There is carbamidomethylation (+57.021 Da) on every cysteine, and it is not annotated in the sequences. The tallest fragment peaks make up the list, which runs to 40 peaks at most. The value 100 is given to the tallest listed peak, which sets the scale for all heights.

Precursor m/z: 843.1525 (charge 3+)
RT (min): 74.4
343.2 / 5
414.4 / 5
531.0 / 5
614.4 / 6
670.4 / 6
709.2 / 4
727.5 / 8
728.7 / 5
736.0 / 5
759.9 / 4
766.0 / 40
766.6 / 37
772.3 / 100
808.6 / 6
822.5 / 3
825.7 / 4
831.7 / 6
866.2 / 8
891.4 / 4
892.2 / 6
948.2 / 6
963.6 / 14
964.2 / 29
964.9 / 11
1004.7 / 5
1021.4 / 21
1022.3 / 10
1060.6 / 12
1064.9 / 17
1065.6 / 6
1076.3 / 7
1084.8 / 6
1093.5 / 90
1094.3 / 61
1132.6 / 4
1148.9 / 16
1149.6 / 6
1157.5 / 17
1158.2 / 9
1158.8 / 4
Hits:
- DVQGSDPVSLIAYDKVLITVPAVK: high, 90%
Chemical formula: C115H191N27O36; Bond coverage: 9 of 23; Neutral mass: 2526.436 Da; Order taken from the database: D1-V2, P7-I11, A12-L17, T19-V20, P21-K24
Interpreted peaks:
y4	414.4
y6	614.4
y7	727.5
y13(2+)	709.2
y18(2+)	963.6
y19(2+)	1021.4
y20(2+)	1064.9
y22(2+)	1157.5
b3	343.2
b22-18(2+)	1132.6
y21(2+) or b11-18	1093.5

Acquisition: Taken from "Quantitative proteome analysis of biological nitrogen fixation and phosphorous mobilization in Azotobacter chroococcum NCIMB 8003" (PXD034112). Recorded for this sample: organism: Azotobacter chroococcum; strain: NCIMB 8003; material: cells. Digested with trypsin. Spectra from Orbitrap Fusion, fragmentation method CID. MS2 resolution: low (0.5 m/z tolerance).